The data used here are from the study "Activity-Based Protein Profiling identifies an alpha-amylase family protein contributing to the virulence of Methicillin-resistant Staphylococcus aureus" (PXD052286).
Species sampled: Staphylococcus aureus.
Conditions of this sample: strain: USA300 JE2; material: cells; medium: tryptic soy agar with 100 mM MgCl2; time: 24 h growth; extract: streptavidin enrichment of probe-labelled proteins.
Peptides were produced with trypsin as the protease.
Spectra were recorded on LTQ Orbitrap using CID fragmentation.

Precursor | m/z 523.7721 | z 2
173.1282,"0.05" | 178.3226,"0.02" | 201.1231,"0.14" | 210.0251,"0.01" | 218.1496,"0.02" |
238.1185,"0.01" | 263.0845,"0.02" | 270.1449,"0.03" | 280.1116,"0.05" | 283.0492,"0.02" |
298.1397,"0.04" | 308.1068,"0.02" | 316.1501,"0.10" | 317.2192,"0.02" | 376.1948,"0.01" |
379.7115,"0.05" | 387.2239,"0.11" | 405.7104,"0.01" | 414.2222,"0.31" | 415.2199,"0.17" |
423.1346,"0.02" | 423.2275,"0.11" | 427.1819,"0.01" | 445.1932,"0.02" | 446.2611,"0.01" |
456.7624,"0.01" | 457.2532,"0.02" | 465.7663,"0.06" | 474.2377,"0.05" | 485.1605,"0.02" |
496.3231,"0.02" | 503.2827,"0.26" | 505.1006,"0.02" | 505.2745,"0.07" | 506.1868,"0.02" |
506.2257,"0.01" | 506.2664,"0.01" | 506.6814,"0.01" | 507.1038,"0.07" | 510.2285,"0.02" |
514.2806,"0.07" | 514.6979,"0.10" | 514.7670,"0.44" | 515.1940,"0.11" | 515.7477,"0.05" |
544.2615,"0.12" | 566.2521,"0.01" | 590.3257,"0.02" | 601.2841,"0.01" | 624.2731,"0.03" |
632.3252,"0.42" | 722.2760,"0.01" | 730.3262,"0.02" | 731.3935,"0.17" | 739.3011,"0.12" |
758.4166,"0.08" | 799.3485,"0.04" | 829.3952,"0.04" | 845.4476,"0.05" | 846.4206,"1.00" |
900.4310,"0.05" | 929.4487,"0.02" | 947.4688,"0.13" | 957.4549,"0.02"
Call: VTDVEGEVAK
Probability: 0.99
Modifications: none
Formula: C44H75N11O18
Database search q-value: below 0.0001
Stretches of unproven order: none
Matched peaks:
a2	173.13
b2	201.12
y2	218.15
b3-H2O	298.14
b3	316.15
y3	317.22
a4	387.22
b4	415.22
int(TDVE)	445.19
y4	446.26
y9(2+)	474.24
y5	503.28
p-H2O(2+)	514.77
b5	544.26
b6	601.28
y6	632.33
b7	730.33
y7	731.39
b8	829.40
y8	846.42
b9	900.43
y9	947.47